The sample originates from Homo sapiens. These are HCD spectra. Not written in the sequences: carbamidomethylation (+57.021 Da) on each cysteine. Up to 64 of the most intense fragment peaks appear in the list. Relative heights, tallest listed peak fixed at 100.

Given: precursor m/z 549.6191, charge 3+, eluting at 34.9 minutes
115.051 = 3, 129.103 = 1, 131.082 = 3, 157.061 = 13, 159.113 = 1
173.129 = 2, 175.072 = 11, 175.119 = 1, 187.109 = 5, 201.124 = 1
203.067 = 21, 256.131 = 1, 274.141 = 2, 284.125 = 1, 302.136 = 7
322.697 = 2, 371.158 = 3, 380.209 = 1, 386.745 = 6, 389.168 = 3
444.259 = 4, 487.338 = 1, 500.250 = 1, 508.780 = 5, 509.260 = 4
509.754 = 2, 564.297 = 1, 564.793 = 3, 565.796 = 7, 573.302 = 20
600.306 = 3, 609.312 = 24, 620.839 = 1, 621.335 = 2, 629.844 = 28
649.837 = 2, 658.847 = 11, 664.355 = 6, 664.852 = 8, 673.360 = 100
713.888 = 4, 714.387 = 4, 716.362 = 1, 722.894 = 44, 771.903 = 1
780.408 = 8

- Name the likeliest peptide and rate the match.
  SDVSLEEDREALRK
How sure: confident, 99%

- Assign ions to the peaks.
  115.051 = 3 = ?, 129.103 = 1 = y1-H2O, 131.082 = 3 = ?, 157.061 = 13 = ?, 159.113 = 1 = int VS-CO
173.129 = 2 = int SL-CO, 175.072 = 11 = a2, 175.119 = 1 = ?, 187.109 = 5 = int VS, 201.124 = 1 = int SL
203.067 = 21 = b2, 256.131 = 1 = ?, 274.141 = 2 = a3, 284.125 = 1 = b3-H2O, 302.136 = 7 = b3
322.697 = 2 = ?, 371.158 = 3 = b4-H2O, 380.209 = 1 = ?, 386.745 = 6 = y6++, 389.168 = 3 = b4
444.259 = 4 = y7++, 487.338 = 1 = y4, 500.250 = 1 = ?, 508.780 = 5 = y8++, 509.260 = 4 = ?
509.754 = 2 = ?, 564.297 = 1 = y9-H2O++, 564.793 = 3 = y9-NH3++, 565.796 = 7 = ?, 573.302 = 20 = y9++
600.306 = 3 = ?, 609.312 = 24 = ?, 620.839 = 1 = y10-H2O++, 621.335 = 2 = y10-NH3++, 629.844 = 28 = y10++
649.837 = 2 = ?, 658.847 = 11 = ?, 664.355 = 6 = y11-H2O++, 664.852 = 8 = y11-NH3++, 673.360 = 100 = y11++
713.888 = 4 = y12-H2O++, 714.387 = 4 = y12-NH3++, 716.362 = 1 = ?, 722.894 = 44 = y12++, 771.903 = 1 = ?
780.408 = 8 = y13++

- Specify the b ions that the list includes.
  b2, b3 and b4.

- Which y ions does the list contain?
  y4, y6, y7, y8, y9, y10, y11, y12 and y13.

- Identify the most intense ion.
  mz=673.360; ion=y11++; description=the last 11 residues (SLEEDREALRK), charge 2+